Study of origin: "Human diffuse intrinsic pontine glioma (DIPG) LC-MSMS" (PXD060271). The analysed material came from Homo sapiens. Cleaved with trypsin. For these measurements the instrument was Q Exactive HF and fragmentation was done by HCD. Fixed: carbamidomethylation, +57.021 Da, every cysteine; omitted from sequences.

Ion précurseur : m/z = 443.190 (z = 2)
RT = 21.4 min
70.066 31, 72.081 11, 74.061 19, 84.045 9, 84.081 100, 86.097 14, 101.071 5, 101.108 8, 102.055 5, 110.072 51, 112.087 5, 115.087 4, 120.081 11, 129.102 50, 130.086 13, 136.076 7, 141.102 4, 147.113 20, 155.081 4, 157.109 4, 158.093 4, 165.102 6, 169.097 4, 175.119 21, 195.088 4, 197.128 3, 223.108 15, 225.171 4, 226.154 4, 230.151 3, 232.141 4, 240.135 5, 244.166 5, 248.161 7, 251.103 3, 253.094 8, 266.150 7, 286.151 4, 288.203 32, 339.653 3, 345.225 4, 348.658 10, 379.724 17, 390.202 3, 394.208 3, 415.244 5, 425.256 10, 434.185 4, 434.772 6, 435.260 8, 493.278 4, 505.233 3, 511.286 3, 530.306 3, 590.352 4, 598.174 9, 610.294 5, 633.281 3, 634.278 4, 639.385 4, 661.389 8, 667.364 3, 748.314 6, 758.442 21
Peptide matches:
  HDDDDIR (very likely, 95%)
PTMs: none
Monoisotopic mass: 884.3624 Da
Source protein: C-type mannose receptor 2 (MRC2, Q9UBG0)
Protein positions: 777-783
Taxon: Homo sapiens
Observed mass: 884.365 Da
Order not fixed by the main ion series: none
Fragment ions: 175.119 = y(1), 288.203 = y(2), 633.281 = y(5), 748.314 = y(6), 253.094 = b(2), 598.174 = b(5), 157.109 = y(1)-H2O, 158.093 = y(1)-NH3, 434.185 = parent-H2O++, 86.097 = immonium L/I, 110.072 = immonium H, 112.087 = immonium R-NH3